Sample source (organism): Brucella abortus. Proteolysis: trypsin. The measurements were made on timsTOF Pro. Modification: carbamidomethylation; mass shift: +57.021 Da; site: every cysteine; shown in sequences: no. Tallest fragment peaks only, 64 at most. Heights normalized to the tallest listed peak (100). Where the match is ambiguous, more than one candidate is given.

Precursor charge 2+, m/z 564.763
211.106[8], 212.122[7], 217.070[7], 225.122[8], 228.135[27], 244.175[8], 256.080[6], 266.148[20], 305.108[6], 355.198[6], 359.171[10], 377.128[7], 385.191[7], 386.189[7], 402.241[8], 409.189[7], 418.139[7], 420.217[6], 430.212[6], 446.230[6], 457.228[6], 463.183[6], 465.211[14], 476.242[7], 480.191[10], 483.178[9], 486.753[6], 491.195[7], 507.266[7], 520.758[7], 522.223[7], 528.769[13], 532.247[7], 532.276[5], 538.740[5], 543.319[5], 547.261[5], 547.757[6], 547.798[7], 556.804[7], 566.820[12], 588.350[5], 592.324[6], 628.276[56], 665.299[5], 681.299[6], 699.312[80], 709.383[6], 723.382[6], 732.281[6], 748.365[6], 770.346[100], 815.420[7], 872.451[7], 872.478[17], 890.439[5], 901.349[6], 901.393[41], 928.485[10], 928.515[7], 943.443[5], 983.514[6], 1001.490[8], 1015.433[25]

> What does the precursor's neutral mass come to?
Subtract 1.00728 from the m/z and multiply the result by 2: 1127.511 Da.

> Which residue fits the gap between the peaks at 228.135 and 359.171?
The gap is 131.036, which matches methionine (M), residue mass 131.040.

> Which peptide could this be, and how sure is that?
LNMAAYCASK
Confidence in the match: near certain, 99%

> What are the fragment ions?
211.106 -> b2-17; 228.135 -> b2; 359.171 -> b3; 430.212 -> b4; 465.211 -> y4; 628.276 -> y5; 681.299 -> y6-18; 699.312 -> y6; 770.346 -> y7; 901.393 -> y8; 1015.433 -> y9

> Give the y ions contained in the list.
y4, y5, y6, y7, y8 and y9.

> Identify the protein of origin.
2,3-dihydro-2,3-dihydroxybenzoate dehydrogenase (entA, F8WJT0), residues 149 to 158.

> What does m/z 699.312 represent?
The signal at m/z 699.312 is annotated y6: the last 6 residues (AYCASK), charge 1+.

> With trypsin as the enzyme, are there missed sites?
No site was missed.